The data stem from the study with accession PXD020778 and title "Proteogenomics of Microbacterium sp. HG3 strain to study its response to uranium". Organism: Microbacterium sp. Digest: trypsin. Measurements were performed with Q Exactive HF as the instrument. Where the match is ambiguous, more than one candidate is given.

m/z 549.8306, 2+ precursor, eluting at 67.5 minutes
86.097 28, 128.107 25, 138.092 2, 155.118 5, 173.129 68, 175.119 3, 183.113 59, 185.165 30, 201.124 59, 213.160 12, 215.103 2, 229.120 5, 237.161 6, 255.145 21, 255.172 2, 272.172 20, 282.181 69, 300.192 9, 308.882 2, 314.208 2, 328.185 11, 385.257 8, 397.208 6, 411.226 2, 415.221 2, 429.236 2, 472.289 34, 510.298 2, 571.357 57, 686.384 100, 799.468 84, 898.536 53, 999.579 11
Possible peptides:
#1 VTVIDVSLPR (very strong, 99%)
Formula: C49H87N13O15 | Calculated mass: 1097.6445 Da | Matched intensity: 94% | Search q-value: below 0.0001 | Observed mass: 1097.647 Da | Residues the ladder does not order: none
Peaks accounted for:
86.10 imm. L/I
173.13 a(2)
175.12 y(1)
183.11 b(2)-H2O
185.17 internal VI-CO
201.12 b(2)
213.16 internal VI
215.10 internal DV
229.12 internal ID
255.15 y(2)-NH3
272.17 y(2)
282.18 b(3)-H2O
300.19 b(3)
314.21 internal TVI
328.19 internal VID
385.26 y(3)
415.22 internal IDVS
429.24 internal TVID
472.29 y(4)
510.30 b(5)-H2O
571.36 y(5)
686.38 y(6)
799.47 y(7)
898.54 y(8)
999.58 y(9)